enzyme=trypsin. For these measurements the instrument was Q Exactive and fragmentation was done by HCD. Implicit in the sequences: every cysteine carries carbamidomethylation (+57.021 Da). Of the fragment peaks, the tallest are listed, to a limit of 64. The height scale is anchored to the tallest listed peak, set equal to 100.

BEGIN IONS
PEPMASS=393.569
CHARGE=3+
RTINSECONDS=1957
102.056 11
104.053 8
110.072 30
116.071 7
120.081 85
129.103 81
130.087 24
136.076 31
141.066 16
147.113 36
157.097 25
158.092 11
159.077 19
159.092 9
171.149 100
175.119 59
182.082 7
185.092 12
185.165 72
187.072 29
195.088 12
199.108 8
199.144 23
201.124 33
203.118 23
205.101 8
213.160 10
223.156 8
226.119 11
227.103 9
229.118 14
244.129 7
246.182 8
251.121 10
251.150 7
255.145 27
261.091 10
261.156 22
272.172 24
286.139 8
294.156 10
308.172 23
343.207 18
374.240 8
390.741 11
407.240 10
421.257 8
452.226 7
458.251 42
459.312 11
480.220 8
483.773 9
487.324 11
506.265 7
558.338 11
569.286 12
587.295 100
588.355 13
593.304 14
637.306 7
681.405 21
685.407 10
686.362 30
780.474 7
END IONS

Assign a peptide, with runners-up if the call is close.
LVGEVGHLINK
Reliability: 99%

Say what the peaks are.
imm. E = 102.056, imm. H = 110.072, y1-H2O = 129.103, y1-NH3 = 130.087, y1 = 147.113, a2 = 185.165, b2 = 213.160, y2-NH3 = 244.129, y2 = 261.156, y3 = 374.240, y7²⁺ = 390.741, y9²⁺ = 483.773, y4 = 487.324, y6 = 681.405, y7 = 780.474

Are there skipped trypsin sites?
Missed cleavages: none.

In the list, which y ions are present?
y1, y2, y3, y4, y6, y7 and y9.